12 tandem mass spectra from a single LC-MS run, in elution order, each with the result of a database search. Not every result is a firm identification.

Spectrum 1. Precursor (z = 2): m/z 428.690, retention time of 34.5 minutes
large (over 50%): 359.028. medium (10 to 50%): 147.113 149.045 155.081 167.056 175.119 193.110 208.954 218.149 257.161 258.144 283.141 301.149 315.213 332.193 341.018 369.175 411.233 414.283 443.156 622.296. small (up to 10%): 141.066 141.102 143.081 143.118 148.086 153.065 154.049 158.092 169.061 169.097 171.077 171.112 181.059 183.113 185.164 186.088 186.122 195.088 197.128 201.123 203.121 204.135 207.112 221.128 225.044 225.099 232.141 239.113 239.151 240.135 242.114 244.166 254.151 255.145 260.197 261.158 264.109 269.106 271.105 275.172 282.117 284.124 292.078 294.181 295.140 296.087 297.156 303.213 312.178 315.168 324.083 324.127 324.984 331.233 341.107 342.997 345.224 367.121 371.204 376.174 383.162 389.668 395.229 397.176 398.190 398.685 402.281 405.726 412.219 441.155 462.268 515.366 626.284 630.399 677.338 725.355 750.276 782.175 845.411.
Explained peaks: y1 +K at 147.113, y2 +A at 218.149, y3 +L at 331.233, y2-NH3 at 201.123, b2-CH4SO at 171.077
Proposed peptides:
* SM(ox)C(cam)MLAK - favoured, 80%
* SMC(cam)M(ox)LAK - outside chance, 10%
Too few site-determining ions to place the modification firmly.

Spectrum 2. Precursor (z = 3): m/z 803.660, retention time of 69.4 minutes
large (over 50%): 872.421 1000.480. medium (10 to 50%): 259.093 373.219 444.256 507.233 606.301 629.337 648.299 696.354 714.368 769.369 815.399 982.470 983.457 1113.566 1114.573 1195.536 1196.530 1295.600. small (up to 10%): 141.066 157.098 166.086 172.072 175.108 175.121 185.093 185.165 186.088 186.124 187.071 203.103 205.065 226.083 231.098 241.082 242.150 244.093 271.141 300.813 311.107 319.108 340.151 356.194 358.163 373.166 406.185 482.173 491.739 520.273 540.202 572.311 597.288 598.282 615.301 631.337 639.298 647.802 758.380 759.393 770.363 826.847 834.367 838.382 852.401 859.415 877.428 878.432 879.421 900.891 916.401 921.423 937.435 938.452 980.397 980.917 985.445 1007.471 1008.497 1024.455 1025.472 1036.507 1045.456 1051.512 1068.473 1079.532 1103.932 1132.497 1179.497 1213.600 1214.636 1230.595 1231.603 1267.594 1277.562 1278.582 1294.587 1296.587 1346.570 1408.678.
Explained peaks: y1 +R at 175.121, y3 +C(cam)A at 406.185, y4 +T at 507.233, y5 +V at 606.301, y6 +Y at 769.369, y7 +M(ox) at 916.401, y8 +E at 1045.456, y9 +S at 1132.497, y14 2+ at 826.847, y16 2+ +C(cam)F at 980.397, y18 2+ +SC(cam) at 1103.932, b2 +TT at 203.103, y7-CH4SO at 852.401, y9-CH4SO at 1068.473, y11-CH4SO at 1346.570, b2-H2O at 185.093, a2 at 175.108
Proposed peptides:
* TTSC(cam)C(cam)FGGKDYSEM(ox)YVTC(cam)AR - probable, 90%
Explained intensity: 14%
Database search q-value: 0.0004
Probably mixed in: EEVKEVYM(ox)GNVIQGGEGQAPTR [z=3] - b2 at 259.093, b3 at 358.163, y3 at 373.219, y4 at 444.256, y5 at 572.311, b5 at 615.301, y6 at 629.337, b6 at 714.368, y7 at 758.380, y8 at 815.399, y9 at 872.421, b7 at 877.428, y10 at 1000.480, y11 at 1113.566, b11 at 1294.587

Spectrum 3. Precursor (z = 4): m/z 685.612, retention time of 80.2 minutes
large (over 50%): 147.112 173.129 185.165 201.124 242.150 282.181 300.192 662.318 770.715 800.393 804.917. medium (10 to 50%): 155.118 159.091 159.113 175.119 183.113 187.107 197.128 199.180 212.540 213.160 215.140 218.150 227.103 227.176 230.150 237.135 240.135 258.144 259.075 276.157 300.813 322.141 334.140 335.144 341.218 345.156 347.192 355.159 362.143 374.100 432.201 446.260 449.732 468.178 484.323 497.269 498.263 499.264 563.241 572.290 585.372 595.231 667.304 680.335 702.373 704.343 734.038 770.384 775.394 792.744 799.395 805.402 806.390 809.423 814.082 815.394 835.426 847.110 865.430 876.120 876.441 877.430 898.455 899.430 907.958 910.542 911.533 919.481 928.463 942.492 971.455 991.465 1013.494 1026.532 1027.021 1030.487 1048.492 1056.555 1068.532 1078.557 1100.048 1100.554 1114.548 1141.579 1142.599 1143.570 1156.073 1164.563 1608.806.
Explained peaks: y1 +K at 147.112, y2 +E at 276.157, y3 +A at 347.192, y4 +V at 446.260, y7 +HSE at 799.395, y8 +V at 898.455, y8 2+ at 449.732, y9 +D at 1013.494, y10 +K at 1141.579, y14 at 1608.806, y14 2+ at 804.917, y16 2+ +TK at 919.481, y18 2+ +DV at 1026.532, y19 2+ +M(ox) at 1100.048, y21 3+ +LQ at 814.082, y22 3+ +V at 847.110, y23 3+ +S at 876.120, b2 +LS at 201.124, b3 +V at 300.192, y2-H2O at 258.144, b2-H2O at 183.113, b3-H2O at 282.181, a2 at 173.129, internal VLQ at 341.218, internal PEQ at 355.159, y19 2+ isotope at 1100.554
Proposed peptides:
* LSVLQM(ox)DVTKPEQIKDVHSEVAEK - secure, 99%
Explained intensity: 34%
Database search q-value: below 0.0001

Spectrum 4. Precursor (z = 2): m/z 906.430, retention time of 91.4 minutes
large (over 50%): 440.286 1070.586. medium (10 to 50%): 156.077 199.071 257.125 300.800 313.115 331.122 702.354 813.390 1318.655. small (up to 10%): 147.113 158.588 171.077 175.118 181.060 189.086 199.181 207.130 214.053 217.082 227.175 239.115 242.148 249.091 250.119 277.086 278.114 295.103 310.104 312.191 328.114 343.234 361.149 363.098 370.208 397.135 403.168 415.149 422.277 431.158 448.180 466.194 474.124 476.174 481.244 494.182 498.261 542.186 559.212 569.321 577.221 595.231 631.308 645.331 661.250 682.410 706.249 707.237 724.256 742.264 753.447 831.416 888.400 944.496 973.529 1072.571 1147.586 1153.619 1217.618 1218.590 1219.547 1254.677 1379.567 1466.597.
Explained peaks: y1 +K at 147.113, y3 +PV at 343.234, y4 +P at 440.286, y5 +E at 569.321, y6 +L at 682.410, y7 +A at 753.447, y9 +GY at 973.529, y10 +P at 1070.586, y11 +M(ox) at 1217.618, y12 +T at 1318.655, b2 +ES at 217.082, b3 +N at 331.122, b4 +Y at 494.182, b5 +T at 595.231, b6 +M(ox) at 742.264, y4-H2O at 422.277, y11-CH4SO at 1153.619, b2-H2O at 199.071, b3-H2O at 313.115, b4-H2O at 476.174, b5-H2O at 577.221, b6-H2O at 724.256, a2 at 189.086, a4 at 466.194, internal TM(ox) at 249.091, internal NY-CO at 250.119, internal NY at 278.114, internal PGYALE at 631.308
Proposed peptides:
* ESNYTM(ox)PGYALEPPVK - secure, 99%
Explained intensity: 54%
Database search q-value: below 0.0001

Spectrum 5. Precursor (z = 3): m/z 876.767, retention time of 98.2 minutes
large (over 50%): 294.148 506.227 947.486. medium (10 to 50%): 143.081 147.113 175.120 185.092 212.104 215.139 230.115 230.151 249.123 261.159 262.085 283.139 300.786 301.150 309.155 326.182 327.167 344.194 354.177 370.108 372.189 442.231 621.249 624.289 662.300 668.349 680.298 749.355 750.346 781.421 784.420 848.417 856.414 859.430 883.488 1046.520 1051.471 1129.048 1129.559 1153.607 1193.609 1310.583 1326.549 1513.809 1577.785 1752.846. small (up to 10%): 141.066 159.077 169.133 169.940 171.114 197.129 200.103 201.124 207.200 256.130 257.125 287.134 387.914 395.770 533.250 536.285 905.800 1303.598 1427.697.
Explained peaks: y1 +K at 147.113, y2 +M(ox) at 294.148, y4 +PD at 506.227, y5 +D at 621.249, y6 +K at 749.355, y7 +V at 848.417, y8 +V at 947.486, y20 2+ at 1129.048, b2 +AA at 143.081, b3 +G at 200.103, b4 +T at 301.150, b5 +A at 372.189, b12 at 1051.471, y2-CH4SO at 230.151, y4-CH4SO at 442.231, y7-CH4SO at 784.420, y8-CH4SO at 883.488, y13-CH4SO at 1513.809, b4-H2O at 283.139, b5-H2O at 354.177, a5 at 344.194, internal GT-H2O at 141.066, internal GT at 159.077, internal PS at 185.092, internal AGT-H2O at 212.104, internal AGT at 230.115, internal TF at 249.123, internal APS at 256.130, internal GTAP at 327.167, y20 2+ isotope at 1129.559
Proposed peptides:
* AAGTAPSGAHTEPWTFVVVKDPDM(ox)K - secure, 99%
Explained intensity: 59%
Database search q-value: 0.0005

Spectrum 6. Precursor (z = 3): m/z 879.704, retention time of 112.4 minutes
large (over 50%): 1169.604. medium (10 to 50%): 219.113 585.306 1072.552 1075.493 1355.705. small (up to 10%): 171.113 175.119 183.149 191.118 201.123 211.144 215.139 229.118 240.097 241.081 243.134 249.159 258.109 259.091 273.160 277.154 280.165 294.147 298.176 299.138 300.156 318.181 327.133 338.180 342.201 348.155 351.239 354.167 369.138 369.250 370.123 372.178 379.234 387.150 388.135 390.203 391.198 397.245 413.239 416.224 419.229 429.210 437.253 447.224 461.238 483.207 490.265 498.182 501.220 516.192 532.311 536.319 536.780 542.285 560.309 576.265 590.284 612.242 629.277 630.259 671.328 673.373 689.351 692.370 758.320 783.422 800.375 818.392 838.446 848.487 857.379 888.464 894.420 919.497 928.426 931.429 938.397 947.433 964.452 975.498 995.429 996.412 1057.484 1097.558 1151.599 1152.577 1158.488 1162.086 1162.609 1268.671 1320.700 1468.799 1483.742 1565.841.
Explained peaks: y2 +M(ox)K at 294.147, y8 at 938.397, y9 +G at 995.429, y10 +Y at 1158.488, b2 +YY at 327.133, y3-NH3 at 390.203, y4-NH3 at 461.238, y5-NH3 at 590.284, y9-CH4SO at 931.429, a2 at 299.138
Proposed peptides:
* YYSSEYYYVGGFYGGC(cam)NEALM(ox)K - uncertain, 60%

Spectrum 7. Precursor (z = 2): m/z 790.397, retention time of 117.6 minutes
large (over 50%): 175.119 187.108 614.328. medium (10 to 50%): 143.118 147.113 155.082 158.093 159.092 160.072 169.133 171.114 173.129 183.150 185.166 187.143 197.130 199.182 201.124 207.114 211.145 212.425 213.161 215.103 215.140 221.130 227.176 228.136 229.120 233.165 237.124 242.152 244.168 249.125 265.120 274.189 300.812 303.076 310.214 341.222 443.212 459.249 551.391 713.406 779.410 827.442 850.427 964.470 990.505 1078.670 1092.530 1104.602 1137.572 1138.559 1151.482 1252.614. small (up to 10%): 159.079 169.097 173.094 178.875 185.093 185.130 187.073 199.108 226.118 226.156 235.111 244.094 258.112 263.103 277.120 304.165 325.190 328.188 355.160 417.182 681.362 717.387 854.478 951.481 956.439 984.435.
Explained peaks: y1 +R at 175.119, y5 at 614.328, y6 +V at 713.406, y7 +N at 827.442, y8 +Y at 990.505, y9 +F at 1137.572, y10 +D at 1252.614, b2 +DV at 215.103, b3 +L at 328.188, b4 +D at 443.212, y1-NH3 at 158.093, a2 at 187.108, internal PVQ at 325.190
Proposed peptides:
* DVLDFYNVPVQDR - probable, 90%
Explained intensity: 33%
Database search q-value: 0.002

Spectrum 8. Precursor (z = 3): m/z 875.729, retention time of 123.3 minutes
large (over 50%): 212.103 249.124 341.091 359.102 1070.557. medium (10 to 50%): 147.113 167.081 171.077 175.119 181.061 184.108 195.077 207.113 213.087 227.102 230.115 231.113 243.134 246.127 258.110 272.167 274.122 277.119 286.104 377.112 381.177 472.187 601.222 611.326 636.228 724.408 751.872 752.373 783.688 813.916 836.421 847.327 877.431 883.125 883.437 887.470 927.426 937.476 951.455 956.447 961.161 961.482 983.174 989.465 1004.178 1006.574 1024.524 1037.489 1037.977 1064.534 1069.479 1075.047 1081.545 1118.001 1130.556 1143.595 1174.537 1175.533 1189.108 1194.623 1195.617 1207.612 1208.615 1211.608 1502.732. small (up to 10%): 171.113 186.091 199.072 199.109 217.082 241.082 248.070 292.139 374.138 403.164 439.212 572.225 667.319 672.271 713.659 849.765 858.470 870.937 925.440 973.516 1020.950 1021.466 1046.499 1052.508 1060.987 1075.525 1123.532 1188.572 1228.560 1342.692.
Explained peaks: y1 +K at 147.113, y7 at 836.421, y8 +D at 951.455, y9 +L at 1064.534, y10 +F at 1211.608, y13 +PGH at 1502.732, y13 2+ at 751.872, y16 2+ +M(ox)FD at 956.447, y17 2+ +E at 1020.950, y18 2+ +P at 1069.479, y20 3+ +PN at 783.688, b2 +EF at 277.119, y18-CH4SO 2+ at 1037.489, y18-NH3 2+ at 1060.987, y19-NH3 2+ at 1118.001, a2 at 249.124, y13 2+ isotope at 752.373
Proposed peptides:
* EFPNPEM(ox)FDPGHFLDENGNFKK - probable, 90%
Explained intensity: 21%
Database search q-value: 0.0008

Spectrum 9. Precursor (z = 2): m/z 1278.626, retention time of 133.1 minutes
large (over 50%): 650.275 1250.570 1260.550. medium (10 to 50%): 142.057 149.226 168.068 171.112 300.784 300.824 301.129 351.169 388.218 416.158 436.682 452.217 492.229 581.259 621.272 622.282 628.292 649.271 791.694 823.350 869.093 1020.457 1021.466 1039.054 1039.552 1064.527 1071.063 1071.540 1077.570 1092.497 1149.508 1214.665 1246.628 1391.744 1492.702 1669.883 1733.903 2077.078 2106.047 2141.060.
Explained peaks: y3 +M(ox)GK at 351.169, y4 +T at 452.217, y5 +E at 581.259, y10 at 1064.527, y16 at 1733.903, y19 +PFY at 2141.060, y19 2+ at 1071.063, b2 +NW at 301.129, b3 +D at 416.158, b6 +PFY at 823.350, b12 at 1492.702, y4-CH4SO at 388.218, y19-CH4SO 2+ at 1039.054, b9-NH3 at 1149.508, prec-CH4SO 2+ at 1246.628, y19-CH4SO 2+ isotope at 1039.552
Proposed peptides:
* NWDPFYTEILGRPTTLAETM(ox)GK - probable, 90%
Explained intensity: 38%
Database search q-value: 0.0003

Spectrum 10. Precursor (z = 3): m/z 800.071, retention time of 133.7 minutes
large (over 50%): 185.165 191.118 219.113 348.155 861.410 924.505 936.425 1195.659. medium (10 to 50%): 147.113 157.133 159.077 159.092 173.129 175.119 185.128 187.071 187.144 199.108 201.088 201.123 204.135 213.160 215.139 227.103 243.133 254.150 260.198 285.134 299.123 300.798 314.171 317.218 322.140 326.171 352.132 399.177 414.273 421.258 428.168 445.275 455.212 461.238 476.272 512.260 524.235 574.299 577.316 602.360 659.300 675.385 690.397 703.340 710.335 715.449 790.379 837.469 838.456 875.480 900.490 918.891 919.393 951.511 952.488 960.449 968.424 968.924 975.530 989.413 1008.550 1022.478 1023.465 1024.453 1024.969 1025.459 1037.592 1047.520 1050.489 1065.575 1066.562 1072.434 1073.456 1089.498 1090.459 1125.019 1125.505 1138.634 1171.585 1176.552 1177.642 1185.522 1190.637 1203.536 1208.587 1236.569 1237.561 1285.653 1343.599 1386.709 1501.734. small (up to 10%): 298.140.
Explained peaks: y1 +K at 147.113, y2 +I at 260.198, y4 +SE at 476.272, y5 +T at 577.316, y6 +L at 690.397, y7 +F at 837.469, y8 +S at 924.505, y9 +L at 1037.592, y10 +T at 1138.634, y11 +G at 1195.659, b2 +FH at 285.134, b3 +N at 399.177, b4 +I at 512.260, b5 +M(ox) at 659.300, b8 +SNE at 989.413, b9 +T at 1090.459, b10 +I at 1203.536, y11-H2O at 1177.642, b9-H2O at 1072.434, b10-H2O at 1185.522, b12-H2O at 1343.599, internal IM(ox)S at 348.155
Proposed peptides:
* FHNIM(ox)SNETIGTLSFLTSEIK - secure, 99%
Explained intensity: 24%
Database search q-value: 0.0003

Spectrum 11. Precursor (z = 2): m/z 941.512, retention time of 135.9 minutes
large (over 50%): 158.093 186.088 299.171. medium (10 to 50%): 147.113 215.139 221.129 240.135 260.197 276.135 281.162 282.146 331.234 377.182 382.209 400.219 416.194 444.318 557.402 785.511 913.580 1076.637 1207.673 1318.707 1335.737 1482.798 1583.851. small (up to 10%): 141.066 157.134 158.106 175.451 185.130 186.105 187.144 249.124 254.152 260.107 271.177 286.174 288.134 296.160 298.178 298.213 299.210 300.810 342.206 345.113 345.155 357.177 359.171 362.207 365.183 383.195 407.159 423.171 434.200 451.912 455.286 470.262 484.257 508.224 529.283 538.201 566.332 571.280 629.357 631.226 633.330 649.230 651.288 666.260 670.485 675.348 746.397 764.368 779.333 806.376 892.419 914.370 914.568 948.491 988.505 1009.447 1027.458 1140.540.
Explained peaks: y1 +K at 147.113, y2 +L at 260.197, y3 +A at 331.234, y4 +L at 444.318, y5 +I at 557.402, y6 +I at 670.485, y7 +D at 785.511, y8 +Q at 913.580, y9 +Y at 1076.637, y10 +M at 1207.673, y11 +Q at 1335.737, y12 +F at 1482.798, y13 +T at 1583.851, b2 +NA at 186.088, b3 +I at 299.171, b4 +T at 400.219, b6 +FQ at 675.348, y11-NH3 at 1318.707, b3-H2O at 281.162, b3-NH3 at 282.146, b4-H2O at 382.209, b4-NH3 at 383.195, b5-H2O at 529.283, a2 at 158.093, a3 at 271.177, internal AI-CO at 157.134, internal AI at 185.130, internal IT-CO at 187.144, internal IT at 215.139, internal TF-CO at 221.129, internal TF at 249.124, internal QM at 260.107, internal FQ at 276.135, internal AIT at 286.174, internal ILA at 298.213, internal QDI at 357.177, internal TFQ-H2O at 359.171, internal ITF at 362.207, internal TFQ at 377.182, internal YQD at 407.159, internal QMY at 423.171, internal DIIL at 455.286, internal QDII at 470.262, internal TFQM at 508.224
Proposed peptides:
* NAITFQMYQDIILALK - secure, 99%
Explained intensity: 79%
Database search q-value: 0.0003

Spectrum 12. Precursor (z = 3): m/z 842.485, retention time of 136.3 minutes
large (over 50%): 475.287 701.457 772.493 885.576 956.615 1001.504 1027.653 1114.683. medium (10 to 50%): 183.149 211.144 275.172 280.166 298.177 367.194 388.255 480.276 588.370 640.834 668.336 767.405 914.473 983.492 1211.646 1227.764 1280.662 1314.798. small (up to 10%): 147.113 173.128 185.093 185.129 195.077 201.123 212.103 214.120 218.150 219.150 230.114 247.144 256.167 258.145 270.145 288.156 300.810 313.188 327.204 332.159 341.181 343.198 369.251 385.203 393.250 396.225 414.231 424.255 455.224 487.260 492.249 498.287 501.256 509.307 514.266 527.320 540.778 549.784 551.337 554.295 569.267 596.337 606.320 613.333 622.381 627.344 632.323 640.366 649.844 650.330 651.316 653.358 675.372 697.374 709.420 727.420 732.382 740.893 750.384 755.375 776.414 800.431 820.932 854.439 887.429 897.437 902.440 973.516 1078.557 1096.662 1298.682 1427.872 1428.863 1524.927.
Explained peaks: y1 +K at 147.113, y2 +A at 218.150, y3 +G at 275.172, y4 +L at 388.255, y5 +S at 475.287, y6 +L at 588.370, y7 +I at 701.457, y8 +A at 772.493, y9 +L at 885.576, y10 +A at 956.615, y11 +A at 1027.653, y12 +S at 1114.683, y13 +I at 1227.764, y14 +S at 1314.798, y15 +L at 1427.872, y16 +P at 1524.927, b2 +NP at 212.103, b4 +DK at 455.224, b5 +N at 569.267, b6 +V at 668.336, b7 +V at 767.405, b8 +F at 914.473, b9 +S at 1001.504, b9 2+ at 501.256, b10 2+ +P at 549.784, b11 +L at 1211.646, b11 2+ at 606.320, b12 +S at 1298.682, b12 2+ at 649.844, b16 2+ at 820.932, y2-NH3 at 201.123, y3-NH3 at 258.145, y12-H2O at 1096.662, b2-NH3 at 195.077, b6-H2O at 650.330, b6-NH3 at 651.316, b7-NH3 at 750.384, b8-NH3 at 897.437, b9-H2O at 983.492, b9-H2O 2+ at 492.249, b10-H2O 2+ at 540.778, b12-H2O at 1280.662, b12-H2O 2+ at 640.834, b13-H2O 2+ at 697.374, b14-H2O 2+ at 740.893, b15-H2O 2+ at 776.414, a9 at 973.516, internal PL-CO at 183.149, internal SP at 185.093, internal AL at 185.129, internal PL at 211.144, internal NV at 214.120, internal VF-CO at 219.150, internal SAA at 230.114, internal VF at 247.144, internal AAL at 256.167, internal SIS-H2O at 270.145, internal SPL-H2O at 280.166, internal SIS at 288.156, internal SPL at 298.177, internal NVV at 313.188, internal AALA at 327.204, internal FSP at 332.159, internal PDK at 341.181, internal ISAA at 343.198, internal ALAI at 369.251, internal PDKNV at 554.295, internal PDKNVV at 653.358
Proposed peptides:
* NPDKNVVFSPLSISAALAILSLGAK - secure, 99%
Explained intensity: 86%
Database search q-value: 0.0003

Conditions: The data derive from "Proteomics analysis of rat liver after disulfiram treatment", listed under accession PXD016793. Derived from Rattus norvegicus. Sample details: strain: Sprague-Dawley; material: liver; treatment: none (standard diet alone); dose: 0 mg/kg body weight; medium: standard diet; time: 12 weeks. Enzymatic digestion was performed using trypsin. The instrument in this experiment was Q Exactive; ions were fragmented by HCD.